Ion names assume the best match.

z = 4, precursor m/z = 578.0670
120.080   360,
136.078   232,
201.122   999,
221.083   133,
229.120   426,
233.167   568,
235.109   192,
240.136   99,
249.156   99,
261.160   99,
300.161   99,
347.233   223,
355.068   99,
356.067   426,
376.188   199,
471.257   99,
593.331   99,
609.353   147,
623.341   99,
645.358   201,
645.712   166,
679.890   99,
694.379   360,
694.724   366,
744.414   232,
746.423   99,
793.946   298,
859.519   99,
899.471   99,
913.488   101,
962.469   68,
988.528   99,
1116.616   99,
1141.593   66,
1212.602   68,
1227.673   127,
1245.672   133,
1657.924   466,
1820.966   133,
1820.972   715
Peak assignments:
  201.122 a_2
  1820.972 y_15
  233.167 internal LF-CO
  1657.924 y_14
  229.120 b_2
  120.080 Imm-F
  694.379 y_17 3+
  793.946 y_13 2+
  744.414 y_12 2+
  136.078 Imm-Y
  347.233 y_3
  645.358 y_16 3+
  376.188 b_3
  235.109 internal YA
  609.353 y_5
  1245.672 y_10
  1227.673 y_10-H2O
  261.160 internal LF
  471.257 b_4-H2O
  623.341 y_10 2+
  679.890 y_11 2+
  746.423 y_6
  859.519 y_7
  988.528 y_8
What it could be: {"DLFLYAVELEKELHYVSLK": 0.99}
Elemental formula: C110H169N23O31
Error: +1.5 ppm
Explained intensity: 75%
Backbone bonds with an ion: 13 of 18
Observed mass: 2308.239 Da

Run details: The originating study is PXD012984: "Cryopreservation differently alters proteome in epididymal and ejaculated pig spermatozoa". The material is from Sus scrofa domesticus. The protein sample was treated with trypsin for digestion. Instrument: TripleTOF 5600.